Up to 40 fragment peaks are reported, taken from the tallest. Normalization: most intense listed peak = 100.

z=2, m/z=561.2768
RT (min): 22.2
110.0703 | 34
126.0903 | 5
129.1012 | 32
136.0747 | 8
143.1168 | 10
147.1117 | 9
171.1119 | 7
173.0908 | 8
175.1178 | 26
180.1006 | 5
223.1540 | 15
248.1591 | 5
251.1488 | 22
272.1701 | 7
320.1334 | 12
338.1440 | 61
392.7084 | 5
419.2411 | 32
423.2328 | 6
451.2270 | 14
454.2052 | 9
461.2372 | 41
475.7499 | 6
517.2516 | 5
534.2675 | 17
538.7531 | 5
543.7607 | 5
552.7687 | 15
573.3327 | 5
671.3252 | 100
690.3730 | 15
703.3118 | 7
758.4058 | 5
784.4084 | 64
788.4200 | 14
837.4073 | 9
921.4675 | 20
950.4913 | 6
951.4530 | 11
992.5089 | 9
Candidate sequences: {"AEHLHDLMR": "almost certain, 99%"}
Calculated mass: 1120.5448 Da; Bonds covered: 6 of 8; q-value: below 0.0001
Fragment ions:
175.1178 y(1)
419.2411 y(3)
534.2675 y(4)
671.3252 y(5)
784.4084 y(6)
392.7084 y(6)(2+)
921.4675 y(7)
461.2372 y(7)(2+)
338.1440 b(3)
451.2270 b(4)
703.3118 b(6)
320.1334 b(3)-H2O
173.0908 a(2)
423.2328 a(4)
552.7687 precursor-NH3(2+)
223.1540 internal HL-CO
251.1488 internal HL
517.2516 internal EHLH
110.0703 immonium H

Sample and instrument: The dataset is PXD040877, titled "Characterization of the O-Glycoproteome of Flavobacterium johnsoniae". The biological source of the sample is Flavobacterium johnsoniae UW101. Sample conditions: strain: UW101; material: soluble fraction; extract: SDS-PAGE gel bands, trypsin digest. The digesting enzyme was trypsin. Tandem mass spectra were obtained on Orbitrap Fusion Lumos.